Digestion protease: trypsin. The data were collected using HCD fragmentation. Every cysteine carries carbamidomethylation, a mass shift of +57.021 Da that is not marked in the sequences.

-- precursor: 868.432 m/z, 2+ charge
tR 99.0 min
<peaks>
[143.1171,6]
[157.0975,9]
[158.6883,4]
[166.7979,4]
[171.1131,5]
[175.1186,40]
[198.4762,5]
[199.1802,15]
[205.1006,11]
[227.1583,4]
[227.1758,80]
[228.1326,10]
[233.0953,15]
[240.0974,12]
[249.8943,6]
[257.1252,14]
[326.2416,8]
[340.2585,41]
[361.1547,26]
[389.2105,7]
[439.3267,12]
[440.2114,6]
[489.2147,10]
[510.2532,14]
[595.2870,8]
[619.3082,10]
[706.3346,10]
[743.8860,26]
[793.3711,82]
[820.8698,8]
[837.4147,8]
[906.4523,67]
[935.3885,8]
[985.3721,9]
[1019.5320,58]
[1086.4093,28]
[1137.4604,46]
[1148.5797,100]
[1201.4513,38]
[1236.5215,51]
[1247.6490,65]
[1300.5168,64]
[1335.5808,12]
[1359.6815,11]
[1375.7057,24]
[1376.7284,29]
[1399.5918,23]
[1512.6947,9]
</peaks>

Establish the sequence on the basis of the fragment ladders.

Given a precursor m/z of 868.432 and a charge of 2+, the neutral mass equals 1734.849 Da.

y ladder (C-terminus first), start = water + proton (19.018):
y1 175.1186: +156.1008 = R
y3 389.2105: +214.0919 = a gap, perhaps D + V
y5 619.3082: +230.0977 = a gap, perhaps E + T, or M + V
y6 706.3346: +87.0264 = S
y7 793.3711: +87.0365 = S
y8 906.4523: +113.0812 = L/I
y9 1019.5320: +113.0797 = L/I
y10 1148.5797: +129.0477 = E
y11 1247.6490: +99.0693 = V
y12 1375.7057: +128.0567 = Q
From the final y ion to the full peptide (MH+): 360.15 = an unread stretch

b ladder as read from the N-terminus, with a proton (1.007) as the base:
b2 233.0953: +232.0880 = a gap, perhaps M + T
b3 361.1547: +128.0594 = Q
b4 489.2147: +128.0600 = Q

From these steps alone: <gap 232.0880>QQVELLSS<gap 230.0977><gap 214.0919>R. L is written for L/I.

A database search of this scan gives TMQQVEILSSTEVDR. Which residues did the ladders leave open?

The gap of 232.0880 is TM, calculated 232.088.
The gap of 230.0977 is TE, calculated 230.090.
The gap of 214.0919 is VD, calculated 214.095.
Total: 1734.846 Da calculated, 1734.849 Da from the precursor.

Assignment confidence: 99%
Explained peaks:
175.12 y1
199.18 IL-CO internal
205.10 a2
227.18 IL internal
228.13 QV internal
233.10 b2
257.13 QQ internal
361.15 b3
389.21 y3
489.21 b4
619.31 y5
706.33 y6
793.37 y7
906.45 y8
1019.53 y9
1148.58 y10
1247.65 y11
1375.71 y12